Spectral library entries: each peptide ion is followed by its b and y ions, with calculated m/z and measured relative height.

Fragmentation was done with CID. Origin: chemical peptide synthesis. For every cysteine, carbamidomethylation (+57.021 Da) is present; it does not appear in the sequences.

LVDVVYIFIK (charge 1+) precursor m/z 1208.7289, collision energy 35
407.265 30 y3
427.255 25 b4
520.349 46 y4
526.324 20 b5
683.413 67 y5
689.387 67 b6
782.481 26 y6
802.471 71 b7
881.549 72 y7
949.539 100 b8
996.576 15 y8
1062.623 25 b9
1095.645 3 y9

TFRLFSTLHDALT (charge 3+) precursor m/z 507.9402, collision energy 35
203.116 1 b3(2+)
233.150 1 y2
249.123 1 b2
304.187 1 y3
333.192 1 b5(2+)
376.708 1 b6(2+)
385.706 1 y7(2+)
405.224 1 b3
419.214 1 y4
427.232 1 b7(2+)
429.222 1 y8(2+)
483.774 1 b8(2+)
518.309 1 b4
552.303 2 b9(2+)
556.273 1 y5
559.298 1 y10(2+)
609.817 3 b10(2+)
637.349 1 y11(2+)
645.336 19 b11(2+)
665.377 1 b5
669.357 1 y6
701.878 100 b12(2+)
710.883 1 y12(2+)
752.409 1 b6
770.404 1 y7
853.457 1 b7
857.436 1 y8
966.541 1 b8

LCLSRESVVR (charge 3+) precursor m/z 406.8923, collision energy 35
175.119 1 y1
187.132 1 y3(2+)
274.122 12 b2
274.187 12 y2
295.169 1 y5(2+)
315.673 1 b5(2+)
373.219 3 y6(2+)
373.256 3 y3
380.195 2 b6(2+)
387.206 2 b3
416.735 11 y7(2+)
423.711 1 b7(2+)
460.288 1 y4
473.245 100 b8(2+)
473.277 100 y8(2+)
553.293 44 y9(2+)
589.330 1 y5
630.339 1 b5
759.382 1 b6
832.464 1 y7
846.414 1 b7
945.482 1 b8
945.548 1 y8

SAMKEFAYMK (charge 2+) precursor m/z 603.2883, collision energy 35
274.131 1 b5(2+)
278.153 17 y2
290.117 4 b3
330.165 1 y5(2+)
383.184 2 b7(2+)
418.212 6 b4
441.217 23 y3
458.733 20 y7(2+)
464.715 3 b8(2+)
512.254 22 y4
524.254 92 y8(2+)
530.236 7 b9(2+)
547.254 25 b5
559.772 35 y9(2+)
659.322 44 y5
694.323 11 b6
765.360 16 b7
788.365 100 y6
916.460 54 y7
928.423 33 b8
1047.500 19 y8
1059.464 32 b9
1118.537 1 y9

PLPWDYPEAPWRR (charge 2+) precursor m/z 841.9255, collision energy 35
308.197 1 b3
331.220 1 y2
407.720 1 y6(2+)
456.246 3 y7(2+)
494.276 4 b4
517.299 1 y3
537.778 49 y8(2+)
595.291 3 y9(2+)
609.303 42 b5
614.352 6 y4
685.389 36 y5
688.331 1 y10(2+)
736.857 74 y11(2+)
772.366 6 b6
814.432 7 y6
869.419 1 b7
911.485 10 y7
998.462 10 b8
1069.499 2 b9
1074.548 100 y8
1166.552 1 b10
1189.575 3 y9
1352.631 1 b11
1375.654 1 y10
1472.707 1 y11
1508.732 8 b12

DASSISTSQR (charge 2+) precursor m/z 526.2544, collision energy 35
175.119 3 y1
187.071 6 b2
274.103 7 b3
289.648 1 y5(2+)
303.178 6 y2
346.190 1 y6(2+)
361.135 4 b4
390.210 16 y3
433.222 25 y8(2+)
474.219 31 b5
491.257 22 y4
561.251 9 b6
578.289 100 y5
662.299 4 b7
691.373 18 y6
749.331 2 b8
778.405 16 y7
865.437 11 y8
877.390 3 b9

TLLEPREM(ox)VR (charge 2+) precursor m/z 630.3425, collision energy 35
175.119 1 y1
215.139 10 b2
274.187 3 y2
328.223 6 b3
402.213 100 y6(2+)
420.235 1 b7(2+)
421.223 10 y3
457.266 8 b4
523.277 9 y8(2+)
543.287 3 b9(2+)
550.265 7 y4
554.318 1 b5
579.819 4 y9(2+)
706.366 1 y5
710.420 4 b6
803.419 4 y6
839.462 19 b7
932.462 1 y7
986.498 4 b8
1045.546 1 y8
1085.566 12 b9

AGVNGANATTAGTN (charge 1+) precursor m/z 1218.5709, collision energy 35
463.215 1 y5
470.236 2 b6
564.262 12 y6
584.279 14 b7
635.299 2 y7
655.316 30 b8
749.342 26 y8
756.363 21 b9
820.380 2 y9
857.411 43 b10
877.401 25 y10
928.448 100 b11
985.470 29 b12
991.444 32 y11
1086.517 84 b13
1090.512 9 y12
1147.534 6 y13

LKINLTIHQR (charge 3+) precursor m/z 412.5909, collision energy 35
152.092 1 y2(2+)
175.119 3 y1
178.139 1 b3(2+)
220.622 5 y3(2+)
235.160 1 b4(2+)
242.186 8 b2
277.164 5 y4(2+)
303.178 5 y2
327.688 4 y5(2+)
342.226 2 b6(2+)
355.270 5 b3
384.230 13 y6(2+)
440.236 13 y3
441.251 14 y7(2+)
467.298 3 b8(2+)
469.313 1 b4
497.793 100 y8(2+)
531.327 3 b9(2+)
553.320 12 y4
561.841 20 y9(2+)
582.397 2 b5
654.368 6 y5
683.445 2 b6
767.452 2 y6
796.529 1 b7
881.495 1 y7
994.579 1 y8

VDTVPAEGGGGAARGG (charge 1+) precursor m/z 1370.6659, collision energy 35
415.219 1 b4
431.236 1 y5
488.258 1 y6
512.271 1 b5
545.279 1 y7
602.300 1 y8
659.322 13 y9
712.351 1 b7
788.365 1 y10
826.394 1 b9
859.402 1 y11
883.416 1 b10
940.437 1 b11
956.454 5 y12
1011.474 1 b12
1055.523 3 y13
1082.511 1 b13
1156.571 100 y14
1238.612 5 b14
1271.597 1 y15
1295.634 1 b15